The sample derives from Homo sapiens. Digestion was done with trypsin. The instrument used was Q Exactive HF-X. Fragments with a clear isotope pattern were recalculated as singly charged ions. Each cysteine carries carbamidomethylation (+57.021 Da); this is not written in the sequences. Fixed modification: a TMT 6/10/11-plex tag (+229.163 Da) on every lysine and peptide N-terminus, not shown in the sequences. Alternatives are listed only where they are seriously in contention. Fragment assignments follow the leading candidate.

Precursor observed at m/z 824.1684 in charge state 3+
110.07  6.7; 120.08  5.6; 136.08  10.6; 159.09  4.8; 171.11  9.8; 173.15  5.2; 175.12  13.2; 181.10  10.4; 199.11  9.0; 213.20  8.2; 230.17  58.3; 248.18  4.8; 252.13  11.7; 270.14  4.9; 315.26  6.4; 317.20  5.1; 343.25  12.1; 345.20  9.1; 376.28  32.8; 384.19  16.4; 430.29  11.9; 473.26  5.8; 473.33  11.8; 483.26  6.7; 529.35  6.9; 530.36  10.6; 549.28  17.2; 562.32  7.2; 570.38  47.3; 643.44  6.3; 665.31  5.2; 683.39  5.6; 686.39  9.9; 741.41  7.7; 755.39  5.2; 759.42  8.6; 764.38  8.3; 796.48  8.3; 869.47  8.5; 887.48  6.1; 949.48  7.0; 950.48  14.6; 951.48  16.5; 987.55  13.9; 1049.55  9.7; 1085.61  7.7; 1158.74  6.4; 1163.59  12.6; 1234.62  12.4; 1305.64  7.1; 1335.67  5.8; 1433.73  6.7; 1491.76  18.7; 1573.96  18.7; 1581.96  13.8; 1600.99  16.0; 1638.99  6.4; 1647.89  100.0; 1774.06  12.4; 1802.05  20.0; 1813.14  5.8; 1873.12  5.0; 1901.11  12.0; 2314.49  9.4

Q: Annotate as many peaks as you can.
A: 376.28 y1 | 473.33 y2 | 570.38 y3 | 345.20 b1 | 473.26 b3 | 683.39 b5 | 796.48 b6 | 1581.96 b11 | 1638.99 b12 | 1802.05 b13 | 1901.11 b14 | 317.20 a1 | 1774.06 a13 | 1873.12 a14 | 136.08 imm Y | 230.17 whole tag

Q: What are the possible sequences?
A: DAGPLLISLKDGYVPPK
Conf.: high, 99%
Close rivals: -

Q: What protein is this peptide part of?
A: Coronin-1A (CORO1A, P31146), residues 384 to 400.